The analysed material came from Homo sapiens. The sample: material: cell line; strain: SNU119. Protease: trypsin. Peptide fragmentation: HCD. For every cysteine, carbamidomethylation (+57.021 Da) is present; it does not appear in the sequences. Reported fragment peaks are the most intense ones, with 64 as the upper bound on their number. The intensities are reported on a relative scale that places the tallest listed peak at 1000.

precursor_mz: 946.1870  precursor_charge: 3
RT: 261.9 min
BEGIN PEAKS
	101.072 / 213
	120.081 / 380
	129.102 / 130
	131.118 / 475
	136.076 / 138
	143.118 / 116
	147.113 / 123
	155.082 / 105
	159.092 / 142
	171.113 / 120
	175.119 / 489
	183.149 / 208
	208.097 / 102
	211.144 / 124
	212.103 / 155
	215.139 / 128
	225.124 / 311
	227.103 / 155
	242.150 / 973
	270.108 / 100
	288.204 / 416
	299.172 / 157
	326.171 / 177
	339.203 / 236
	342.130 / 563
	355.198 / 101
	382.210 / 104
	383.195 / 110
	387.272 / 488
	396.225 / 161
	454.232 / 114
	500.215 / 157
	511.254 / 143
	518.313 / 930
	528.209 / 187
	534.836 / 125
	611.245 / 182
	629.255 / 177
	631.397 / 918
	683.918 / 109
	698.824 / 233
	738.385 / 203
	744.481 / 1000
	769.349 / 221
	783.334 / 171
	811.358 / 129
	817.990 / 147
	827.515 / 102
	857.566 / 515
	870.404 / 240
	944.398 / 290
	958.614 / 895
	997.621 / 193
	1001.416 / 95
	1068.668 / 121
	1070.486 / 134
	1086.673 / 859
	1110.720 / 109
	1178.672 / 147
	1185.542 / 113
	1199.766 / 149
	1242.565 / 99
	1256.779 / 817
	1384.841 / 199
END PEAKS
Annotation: y1 175.119 | y2 288.204 | y3 387.272 | y4 518.313 | y5 631.397 | y6 744.481 | y7 857.566 | y8 958.614 | y9 1086.673 | y10 1199.766 | y11 1256.779 | y12 1384.841 | b2 242.150 | b3 339.203 | b6 769.349 | b7 870.404 | b10 1185.542 | b11 1242.565 | y9-H2O 1068.668 | y9-H2O++ 534.836 | y12-H2O++ 683.918 | y15-NH3++ 817.990 | b2-NH3 225.124 | int. GL-CO 143.118 | int. GP 155.082 | int. GL 171.113 | int. PL-CO 183.149 | int. PL 211.144 | int. TL 215.139 | int. PE 227.103 | int. DGP 270.108 | int. LQG 299.172 | int. PED 342.130 | int. LDGP 383.195 | int. GPLQ 396.225 | int. PEDW 528.209 | int. PEDWT 629.255 | immonium Q 101.072 | immonium W 159.092
Top hit: LQPEDWTSLDGPLQGLQTLLLMVLR
Reliability: 0.99
Error: +6.6 ppm; Share of listed intensity explained: 75%; Bonds covered: 18 of 24; Protein match: GPI-anchor transamidase component GPAA1 (GPAA1, O43292); Protein positions: 272-296; Protein's organism: Homo sapiens; Observed mass: 2835.539 Da